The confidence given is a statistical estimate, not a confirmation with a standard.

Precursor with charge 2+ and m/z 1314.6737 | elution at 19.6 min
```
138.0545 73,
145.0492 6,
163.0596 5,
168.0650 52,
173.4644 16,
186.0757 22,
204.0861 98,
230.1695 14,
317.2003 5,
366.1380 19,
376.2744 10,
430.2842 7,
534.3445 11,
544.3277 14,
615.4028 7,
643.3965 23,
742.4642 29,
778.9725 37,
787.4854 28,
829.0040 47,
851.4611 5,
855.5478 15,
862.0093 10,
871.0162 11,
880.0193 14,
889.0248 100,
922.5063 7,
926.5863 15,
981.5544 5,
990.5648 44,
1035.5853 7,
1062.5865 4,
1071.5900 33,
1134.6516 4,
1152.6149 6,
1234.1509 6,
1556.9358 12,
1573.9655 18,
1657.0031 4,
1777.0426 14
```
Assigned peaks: y1 (376.2744), y3 (534.3445), b1 (317.2003), b2 (430.2842), b3 (544.3277), b4 (643.3965), b5 (742.4642), b6 (855.5478), b7 (926.5863), a4 (615.4028), HexNAc fragment (138.0545), HexNAc-2H2O (168.0650), HexNAc-H2O (186.0757), HexNAc (204.0861), HexHexNAc (366.1380), Y0++ (787.4854), Y1++ (889.0248), Y2++ (990.5648), Y3++ (1071.5900), Y4++ (1152.6149), Y0 (1573.9655), Y1 (1777.0426), whole tag (230.1695)
Putative peptide: [TMT6plex]-SLNVVLAN[Glycan:HexNAc2Hex4]GTK[TMT6plex] (strong, 90%)
Molecular formula: C104[13C]8H192N18[15N]2O50; Calculated monoisotopic mass: 2627.3305 Da; Mass error: +0.9 ppm; Bonds covered: 9 of 10; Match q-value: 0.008; Neutral mass: 2627.333 Da; Order taken from the database: G9-T10

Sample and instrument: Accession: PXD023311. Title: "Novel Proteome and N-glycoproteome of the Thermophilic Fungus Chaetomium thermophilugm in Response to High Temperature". The sample is from Thermochaetoides thermophila. Experimental condition: strain: CGMCC 3.17990; material: mycelium; medium: CCM medium; time: 3 days growth; temperature: 30, 50 and 55 °C mixed in one TMT set; fraction: 2. Protein cleavage by trypsin. Instrument: Q Exactive Plus; fragmentation: HCD.